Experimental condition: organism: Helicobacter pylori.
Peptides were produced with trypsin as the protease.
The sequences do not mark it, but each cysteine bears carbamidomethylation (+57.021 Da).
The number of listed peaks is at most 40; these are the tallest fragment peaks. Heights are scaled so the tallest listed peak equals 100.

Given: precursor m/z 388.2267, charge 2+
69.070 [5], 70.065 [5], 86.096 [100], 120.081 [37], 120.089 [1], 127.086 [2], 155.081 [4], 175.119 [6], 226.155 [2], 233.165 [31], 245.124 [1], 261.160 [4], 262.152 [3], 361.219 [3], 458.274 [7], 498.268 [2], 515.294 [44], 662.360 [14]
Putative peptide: IFGPVSR
Certainty: high
Formula: C36H58N10O9
Error: +0.0 ppm
Bonds covered: 6 of 6
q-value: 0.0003
From protein: Large ribosomal subunit protein uL14 (rplN, P56039)
Position in protein: 98-104
Stretches of unproven order: none
Interpreted peaks:
86.096 L/I immonium
515.294 y5+
120.081 F immonium
233.165 a2+
662.360 y6+
458.274 y4+
175.119 y1+
70.065 P immonium
155.081 int(GP)
261.160 b2+
262.152 y2+
361.219 y3+
127.086 int(GP-CO)
498.268 y5-NH3+
245.124 y2-NH3+